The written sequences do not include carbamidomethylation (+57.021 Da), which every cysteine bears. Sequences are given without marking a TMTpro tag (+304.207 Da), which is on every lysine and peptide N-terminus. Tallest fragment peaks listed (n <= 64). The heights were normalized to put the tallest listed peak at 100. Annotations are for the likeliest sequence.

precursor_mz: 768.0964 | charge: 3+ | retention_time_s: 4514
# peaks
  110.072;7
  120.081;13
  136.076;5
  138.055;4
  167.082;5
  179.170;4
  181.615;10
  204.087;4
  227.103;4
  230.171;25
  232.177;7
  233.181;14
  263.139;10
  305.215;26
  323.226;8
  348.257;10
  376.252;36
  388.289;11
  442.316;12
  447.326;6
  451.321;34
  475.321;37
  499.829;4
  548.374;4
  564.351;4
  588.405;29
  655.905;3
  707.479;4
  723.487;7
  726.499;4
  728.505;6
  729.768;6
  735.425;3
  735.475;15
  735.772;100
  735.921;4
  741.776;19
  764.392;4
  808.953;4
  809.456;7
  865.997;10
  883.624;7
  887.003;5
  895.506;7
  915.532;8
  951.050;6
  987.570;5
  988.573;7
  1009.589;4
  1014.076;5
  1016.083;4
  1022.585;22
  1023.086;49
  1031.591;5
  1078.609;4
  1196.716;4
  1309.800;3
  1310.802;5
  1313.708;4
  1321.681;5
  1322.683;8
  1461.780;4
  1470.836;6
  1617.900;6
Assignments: 451.321 is y1 | 883.624 is y2 | 442.316 is y2 2+ | 499.829 is y3 2+ | 564.351 is y4 2+ | 376.252 is b1 | 475.321 is b2 | 588.405 is b3 | 735.475 is b4 | 895.506 is b5 | 1196.716 is y5-H3PO4 | 1309.800 is y6-H3PO4 | 808.953 is y8-H3PO4 2+ | 1321.681 is b9-H3PO4 | 348.257 is a1 | 447.326 is a2 | 707.479 is a4 | 120.081 is F immonium | 305.215 is cleaved tag | 809.456 is y8-H3PO4 2+ M+1 | 1310.802 is y6-H3PO4 M+1
Leading candidate: AVLFCLS(+79.97)EDKK
Confidence in the match: 99%
Modifications: phosphorylation on S7
Calculated monoisotopic mass: 2301.2625 Da
Error: +2.1 ppm
Intensity explained: 39%
Bond coverage: 9 of 10
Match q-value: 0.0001

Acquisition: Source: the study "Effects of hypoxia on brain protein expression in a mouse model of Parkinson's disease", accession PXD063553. Origin (species): Mus musculus. Substantia nigra lysed in urea/SDS EPPS buffer, reduced, alkylated, SP3 cleanup, Lys-C/trypsin digestion, TMTpro labelling and pooling; Fe-NTA phosphopeptide enrichment, flow-through for total proteome with basic reversed-phase fractionation; Orbitrap Fusion Lumos/Eclipse LC-MS/MS. Conditions of this sample: strain: C57BL/6J; material: substantia nigra; extract: phosphopeptide enrichment (Fe-NTA); method: TMTpro multiplex, Orbitrap LC-MS/MS; mixed conditions: alpha-synuclein monomer or preformed fibril injection, normoxia (21% oxygen) or hypoxia (11% oxygen). Digestion enzyme: trypsin. Fragmentation method: HCD.